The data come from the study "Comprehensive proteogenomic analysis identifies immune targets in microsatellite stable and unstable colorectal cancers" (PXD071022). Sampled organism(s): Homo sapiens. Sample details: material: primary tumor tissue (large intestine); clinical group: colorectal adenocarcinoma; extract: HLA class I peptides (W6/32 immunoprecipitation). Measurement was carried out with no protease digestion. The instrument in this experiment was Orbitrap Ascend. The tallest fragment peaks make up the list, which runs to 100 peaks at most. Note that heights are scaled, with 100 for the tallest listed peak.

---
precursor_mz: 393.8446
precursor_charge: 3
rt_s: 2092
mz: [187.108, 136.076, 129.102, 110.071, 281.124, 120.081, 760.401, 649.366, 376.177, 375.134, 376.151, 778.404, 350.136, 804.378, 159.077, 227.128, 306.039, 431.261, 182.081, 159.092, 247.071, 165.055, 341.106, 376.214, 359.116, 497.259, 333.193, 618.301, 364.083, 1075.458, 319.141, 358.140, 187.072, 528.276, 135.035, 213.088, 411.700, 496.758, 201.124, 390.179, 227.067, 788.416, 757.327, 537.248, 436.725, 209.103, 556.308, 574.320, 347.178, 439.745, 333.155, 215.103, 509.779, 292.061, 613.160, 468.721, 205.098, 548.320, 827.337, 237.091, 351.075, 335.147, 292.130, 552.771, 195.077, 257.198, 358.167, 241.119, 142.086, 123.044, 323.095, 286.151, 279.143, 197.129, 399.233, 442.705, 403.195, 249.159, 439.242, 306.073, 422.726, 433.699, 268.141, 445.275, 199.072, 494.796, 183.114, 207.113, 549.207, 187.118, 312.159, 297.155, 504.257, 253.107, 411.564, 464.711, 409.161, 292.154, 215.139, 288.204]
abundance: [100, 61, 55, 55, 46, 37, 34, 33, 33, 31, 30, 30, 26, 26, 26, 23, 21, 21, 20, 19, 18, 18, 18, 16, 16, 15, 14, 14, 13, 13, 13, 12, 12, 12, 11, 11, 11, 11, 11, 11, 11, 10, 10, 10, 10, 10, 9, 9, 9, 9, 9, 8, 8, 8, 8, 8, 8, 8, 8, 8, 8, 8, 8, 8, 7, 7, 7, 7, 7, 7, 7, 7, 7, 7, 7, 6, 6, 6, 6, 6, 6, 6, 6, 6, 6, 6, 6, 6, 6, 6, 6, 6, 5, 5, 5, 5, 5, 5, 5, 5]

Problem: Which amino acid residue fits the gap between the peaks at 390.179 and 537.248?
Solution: Delta = 147.069; match: phenylalanine (F) (residue mass 147.068).

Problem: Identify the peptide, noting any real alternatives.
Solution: NENERFAHY
Certainty: almost certain, 99%
Lower-ranked matches: -

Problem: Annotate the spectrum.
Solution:
136.076: immonium Y
110.071: immonium H
120.081: immonium F
804.378: y6-H2O
182.081: y1
319.141: y2
358.140: b3
411.700: y6++
390.179: y3
227.067: b2-NH3
537.248: y4
347.178: y5++
468.721: y7++
504.257: int ERFA

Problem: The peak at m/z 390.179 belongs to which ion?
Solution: The peak at m/z 390.179 belongs to y3, i.e. the last 3 residues (AHY), charge 1+.

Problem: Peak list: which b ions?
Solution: b3.

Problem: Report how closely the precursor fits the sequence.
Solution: Calculation gives m/z 393.8441, hence an error of +1.3 ppm.